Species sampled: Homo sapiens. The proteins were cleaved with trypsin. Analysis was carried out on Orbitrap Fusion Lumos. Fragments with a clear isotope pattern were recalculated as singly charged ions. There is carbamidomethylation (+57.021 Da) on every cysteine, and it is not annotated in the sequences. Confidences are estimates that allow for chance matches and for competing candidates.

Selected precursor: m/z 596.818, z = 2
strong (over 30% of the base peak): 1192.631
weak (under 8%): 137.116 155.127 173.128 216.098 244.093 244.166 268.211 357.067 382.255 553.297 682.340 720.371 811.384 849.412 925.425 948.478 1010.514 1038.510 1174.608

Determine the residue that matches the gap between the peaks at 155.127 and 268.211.
For a gap of 113.084, the match is leucine or isoleucine (L/I), with residue mass 113.084.

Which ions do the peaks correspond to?
y1 +K[+8.0142] 155.127, y2 +L 268.211, y3 +N 382.255, b5 553.297, b6 +E 682.340, b7 +E 811.384, b8 +N 925.425, b9 +L 1038.510, y1-H2O 137.116, a9 1010.514, precursor 1192.631

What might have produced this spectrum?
{"SR[+10.0083]DLAEENLK[+8.0142]": "99%"}

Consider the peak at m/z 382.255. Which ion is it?
The annotation at m/z 382.255 is y3, which stands for the last 3 residues (NLK), charge 1+.

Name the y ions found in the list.
y1, y2 and y3.

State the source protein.
Inositol 1,4,5-triphosphate receptor associated 2 (IRAG2, Q12912), residues 238 to 247.